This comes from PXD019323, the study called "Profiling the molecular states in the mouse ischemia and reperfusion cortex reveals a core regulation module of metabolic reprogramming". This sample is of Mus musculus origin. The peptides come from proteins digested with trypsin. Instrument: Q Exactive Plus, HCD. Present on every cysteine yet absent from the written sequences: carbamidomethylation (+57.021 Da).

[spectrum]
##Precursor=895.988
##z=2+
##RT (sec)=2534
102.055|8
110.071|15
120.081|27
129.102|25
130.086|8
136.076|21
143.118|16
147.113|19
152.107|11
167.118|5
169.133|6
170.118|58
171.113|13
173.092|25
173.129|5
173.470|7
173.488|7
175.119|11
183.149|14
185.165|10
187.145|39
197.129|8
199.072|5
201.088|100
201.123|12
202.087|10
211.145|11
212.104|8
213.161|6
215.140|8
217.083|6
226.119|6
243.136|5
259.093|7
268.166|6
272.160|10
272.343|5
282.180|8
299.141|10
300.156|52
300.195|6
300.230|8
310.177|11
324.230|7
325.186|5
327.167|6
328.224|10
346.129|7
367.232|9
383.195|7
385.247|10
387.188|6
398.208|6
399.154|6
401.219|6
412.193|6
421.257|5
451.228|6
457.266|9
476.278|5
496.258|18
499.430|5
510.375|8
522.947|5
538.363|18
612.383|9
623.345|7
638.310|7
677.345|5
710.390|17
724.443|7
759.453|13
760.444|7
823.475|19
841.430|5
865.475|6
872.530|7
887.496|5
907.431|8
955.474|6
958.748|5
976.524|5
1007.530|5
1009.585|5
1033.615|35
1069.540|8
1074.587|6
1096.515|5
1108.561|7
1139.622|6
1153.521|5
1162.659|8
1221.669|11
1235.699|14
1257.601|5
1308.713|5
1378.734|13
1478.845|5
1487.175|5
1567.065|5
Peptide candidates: {"AEVLSEEPILK(hib)WYK": "90%"}
Theoretical neutral mass: 1789.9502 Da
Explained intensity: 39%
From protein: eIF5-mimic protein 2 (Bzw1, Q9CQC6)
Position in protein: 369-382
Taxon: Mus musculus
Order not shown by the fragments: A1-E2, S5-E6, P8-I9
Peak annotations:
102.055	Imm-E
129.102	y1-18
130.086	y1-17
136.076	Imm-Y
147.113	y1
173.092	a2
201.088	b2
272.160	a3
282.180	int(VLS-18)
300.156	b3
300.195	int(VLS)
310.177	y2
324.230	int(PIL)
346.129	int(SEE)
496.258	y3
538.363	int(PILK(hib))
710.390	y4
724.443	int(PILK(hib)W)
823.475	y5
1033.615	y7
1162.659	y8
1378.734	y10